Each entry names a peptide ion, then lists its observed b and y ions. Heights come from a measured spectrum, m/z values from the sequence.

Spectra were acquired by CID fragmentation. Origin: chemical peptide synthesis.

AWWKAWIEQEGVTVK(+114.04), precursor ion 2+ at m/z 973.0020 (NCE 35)
360.224   380 y2+
444.203   150 b3+
461.272   760 y3+
471.753   30 b7++
560.340   80 y4+
572.298   170 b4+
600.303   70 b9++
617.362   300 y5+
643.335   260 b5+
664.825   40 b10++
687.357   10 y11++
693.336   30 b11++
742.870   150 b12++
746.404   250 y6+
751.404   80 y12++
793.394   80 b13++
829.414   670 b6+
842.928   140 b14++
844.444   380 y13++
874.463   160 y7+
937.483   60 y14++
942.498   1000 b7+
1003.505   650 y8+
1071.541   430 b8+
1116.589   500 y9+
1199.600   250 b9+
1302.669   450 y10+
1328.642   450 b10+
1373.706   390 y11+
1385.664   90 b11+
1484.732   960 b12+
1501.801   110 y12+
1585.780   330 b13+
1684.848   640 b14+
1687.880   20 y13+

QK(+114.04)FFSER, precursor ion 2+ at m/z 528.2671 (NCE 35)
175.119   120 y1+
304.162   110 y2+
371.204   80 b2+
391.194   700 y3+
441.211   90 b6++
464.238   90 y6++
518.272   20 b3+
538.262   590 y4+
665.341   60 b4+
685.330   1000 y5+
752.373   10 b5+
881.415   50 b6+
927.468   20 y6+

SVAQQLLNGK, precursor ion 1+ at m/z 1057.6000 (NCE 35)
318.177   108 y3+
386.203   41 b4+
431.261   487 y4+
514.262   162 b5+
544.345   689 y5+
627.346   527 b6+
672.404   243 y6+
740.430   338 b7+
800.462   270 y7+
854.473   459 b8+
871.500   1000 y8+
911.495   419 b9+
970.568   27 y9+

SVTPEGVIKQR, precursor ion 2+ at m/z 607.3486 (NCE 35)
175.119   30 y1+
187.108   30 b2+
288.155   60 b3+
303.178   40 y2+
350.727   50 y6++
385.208   70 b4+
415.248   40 y7++
431.272   70 y3+
463.775   1000 y8++
514.251   770 b5+
544.357   100 y4+
563.833   10 y10++
571.272   10 b6+
643.425   30 y5+
700.446   170 y6+
829.489   40 y7+
926.542   330 y8+
1027.589   60 y9+
1039.578   10 b10+

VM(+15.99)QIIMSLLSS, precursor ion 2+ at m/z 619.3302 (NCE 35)
193.082   20 y2+
247.111   10 b2+
306.166   20 y3+
375.170   50 b3+
419.250   80 y4+
488.254   220 b4+
506.282   200 y5+
601.338   1000 b5+
637.323   70 y6+
732.378   150 b6+
750.407   40 y7+
819.410   30 b7+
863.491   40 y8+
932.494   70 b8+
1045.578   110 b9+

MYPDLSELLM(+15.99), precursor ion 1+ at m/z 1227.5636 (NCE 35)
392.164   20 b3+
521.264   50 y4+
608.296   50 y5+
620.275   50 b5+
707.307   40 b6+
721.380   70 y6+
836.407   140 y7+
933.460   1000 y8+
949.434   580 b8+
1062.518   820 b9+
1096.523   20 y9+

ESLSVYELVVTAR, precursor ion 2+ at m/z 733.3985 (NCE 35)
246.156   20 y2+
347.204   100 y3+
417.198   20 b4+
446.272   180 y4+
516.266   110 b5+
545.341   100 y5+
625.361   90 y11++
658.425   100 y6+
668.877   10 y12++
679.330   20 b6+
787.467   160 y7+
808.372   20 b7+
921.456   20 b8+
950.531   1000 y8+
1020.525   40 b9+
1049.599   90 y9+
1119.593   40 b10+
1136.631   60 y10+

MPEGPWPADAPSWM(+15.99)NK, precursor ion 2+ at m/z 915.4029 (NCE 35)
358.143   69 b3+
408.191   52 y3+
415.165   34 b4+
566.758   103 y10++
594.270   34 y4+
681.302   52 y5+
698.297   328 b6+
708.324   52 y12++
736.835   103 y13++
778.355   396 y6+
801.356   34 y14++
849.392   931 y7+
849.883   224 y15++
866.387   86 b8+
964.419   138 y8+
981.413   655 b9+
1035.456   69 y9+
1052.451   241 b10+
1132.509   1000 y10+
1236.535   52 b12+
1318.589   34 y11+
1415.641   121 y12+
1422.615   69 b13+
1472.663   155 y13+
1569.650   34 b14+
1601.705   34 y14+

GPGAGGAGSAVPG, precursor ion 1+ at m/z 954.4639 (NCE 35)
468.220   12 b7+
612.274   12 b9+
683.311   61 b10+
782.379   1000 b11+
879.432   24 b12+

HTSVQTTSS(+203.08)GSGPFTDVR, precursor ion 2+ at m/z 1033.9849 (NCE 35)
326.146   20 b3+
389.214   70 y3+
425.214   40 b4+
490.262   90 y4+
553.273   350 b5+
595.270   20 b10++
613.288   40 y10++
637.330   120 y5+
638.786   40 b11++
654.321   200 b6+
656.804   40 y11++
715.823   10 b13++
734.383   420 y6+
755.368   130 b7+
757.852   10 y13++
791.405   570 y7+
821.881   30 y14++
842.400   220 b8+
878.437   310 y8+
897.395   130 b16++
914.932   1000 y16++
935.458   590 y9+
946.929   40 b17++
965.455   50 y17++
1132.512   140 b9+
1189.533   50 b10+
1225.570   240 y10+
1276.565   200 b11+
1312.602   410 y11+
1333.587   140 b12+
1413.649   80 y12+
1514.697   320 y13+
1577.708   40 b14+
1642.755   160 y14+
1678.755   20 b15+
1741.824   170 y15+
1793.782   720 b16+
1828.856   360 y16+
1892.851   80 b17+
1929.904   30 y17+